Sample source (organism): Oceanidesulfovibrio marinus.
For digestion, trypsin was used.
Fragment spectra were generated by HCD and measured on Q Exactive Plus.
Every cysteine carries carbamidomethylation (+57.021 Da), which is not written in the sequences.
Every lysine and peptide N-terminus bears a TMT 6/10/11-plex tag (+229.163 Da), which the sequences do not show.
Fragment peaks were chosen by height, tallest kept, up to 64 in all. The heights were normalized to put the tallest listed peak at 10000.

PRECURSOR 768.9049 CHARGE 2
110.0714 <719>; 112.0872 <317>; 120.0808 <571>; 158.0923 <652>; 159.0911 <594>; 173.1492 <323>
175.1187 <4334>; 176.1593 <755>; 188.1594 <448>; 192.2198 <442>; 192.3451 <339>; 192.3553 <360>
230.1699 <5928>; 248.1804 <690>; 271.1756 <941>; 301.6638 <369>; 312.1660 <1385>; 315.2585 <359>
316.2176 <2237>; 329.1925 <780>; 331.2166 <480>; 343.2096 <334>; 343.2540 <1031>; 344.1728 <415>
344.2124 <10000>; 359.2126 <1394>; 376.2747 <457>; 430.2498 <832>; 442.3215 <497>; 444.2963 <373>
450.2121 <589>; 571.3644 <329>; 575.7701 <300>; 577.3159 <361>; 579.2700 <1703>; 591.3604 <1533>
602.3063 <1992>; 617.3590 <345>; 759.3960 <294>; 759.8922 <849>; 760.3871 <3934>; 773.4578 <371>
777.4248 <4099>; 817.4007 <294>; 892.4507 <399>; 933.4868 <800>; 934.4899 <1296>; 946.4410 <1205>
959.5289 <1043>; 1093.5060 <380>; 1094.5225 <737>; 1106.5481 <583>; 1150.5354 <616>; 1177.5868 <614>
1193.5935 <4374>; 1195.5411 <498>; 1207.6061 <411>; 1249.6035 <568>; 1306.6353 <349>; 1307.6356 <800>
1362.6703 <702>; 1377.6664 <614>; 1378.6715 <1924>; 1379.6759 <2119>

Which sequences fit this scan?
NPGFDGEFGVIR
Probability: 99%

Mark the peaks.
175.1187 -> y1, 444.2963 -> y4, 591.3604 -> y5, 777.4248 -> y7, 892.4507 -> y8, 1193.5935 -> y11, 344.2124 -> b1, 760.3871 -> b5, 817.4007 -> b6, 946.4410 -> b7, 1093.5060 -> b8, 1150.5354 -> b9, 1249.6035 -> b10, 158.0923 -> y1-NH3, 271.1756 -> y2-NH3, 316.2176 -> a1, 759.8922 -> prec-H2O++, 112.0872 -> immonium R-NH3, 120.0808 -> immonium F, 230.1699 -> tag ion
Another precursor seems to contribute: LVETTADSMWR [z=2] - 442.3215 -> b2, 571.3644 -> b3, 579.2700 -> y4, 773.4578 -> b5, 959.5289 -> b7, 1195.5411 -> y10